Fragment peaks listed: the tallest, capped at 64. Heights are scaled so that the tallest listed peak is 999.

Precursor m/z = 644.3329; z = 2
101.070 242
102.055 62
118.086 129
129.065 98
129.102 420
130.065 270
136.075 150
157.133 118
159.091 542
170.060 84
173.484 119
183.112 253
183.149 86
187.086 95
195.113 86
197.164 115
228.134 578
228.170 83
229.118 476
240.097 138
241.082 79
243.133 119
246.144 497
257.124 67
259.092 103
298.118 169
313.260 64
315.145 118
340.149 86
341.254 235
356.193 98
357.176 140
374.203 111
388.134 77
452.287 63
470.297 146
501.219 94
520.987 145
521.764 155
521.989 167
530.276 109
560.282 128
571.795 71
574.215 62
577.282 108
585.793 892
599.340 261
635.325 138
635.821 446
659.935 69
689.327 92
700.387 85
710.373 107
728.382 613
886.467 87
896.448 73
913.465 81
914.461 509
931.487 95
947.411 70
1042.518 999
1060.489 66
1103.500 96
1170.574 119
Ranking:
* KVIEEEWQQV, probability 99%
Molecular formula: C58H90N14O19; Monoisotopic mass: 1286.6507 Da; Error: +0.5 ppm; Matched intensity: 75%; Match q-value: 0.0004; Taxon: Homo sapiens; Observed mass: 1286.651 Da
Explained peaks: immonium Q (101.070), immonium E (102.055), y1 (118.086), immonium W (159.091), y2-H2O (228.134), b2 (228.170), y2-NH3 (229.118), internal EE-H2O (241.082), internal IE (243.133), y2 (246.144), internal QQ (257.124), internal EE (259.092), a3 (313.260), internal WQ (315.145), b3 (341.254), y3-H2O (356.193), y3-NH3 (357.176), y3 (374.203), internal EEE (388.134), b4-H2O (452.287), b4 (470.297), internal IEEE (501.219), b8++ (521.764), y4 (560.282), internal EEEW (574.215), b9-NH3++ (577.282), b9++ (585.793), b5 (599.340), p-H2O++ (635.325), p-NH3++ (635.821), y5 (689.327), a6 (700.387), b6-H2O (710.373), b6 (728.382), a7 (886.467), b7-H2O (896.448), b7 (914.461), y7 (947.411), b8 (1042.518), y8 (1060.489), b9 (1170.574)

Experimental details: Sample from Homo sapiens. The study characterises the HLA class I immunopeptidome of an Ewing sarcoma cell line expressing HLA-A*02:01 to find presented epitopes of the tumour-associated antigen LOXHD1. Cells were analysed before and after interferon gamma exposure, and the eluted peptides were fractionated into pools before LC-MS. The sample: run type: fraction series; strain: SK-N-MC expressing HLA-A*02:01; material: cells; health: Ewing sarcoma; treatment: interferon gamma; dose: 100 IU/mL; time: 24 h; extract: HLA class I peptides (bb7.2 immunoprecipitation); fraction: 8. A protease was not used on the sample before the peptides were measured. Precursors were fragmented using HCD; instrument: Orbitrap Fusion.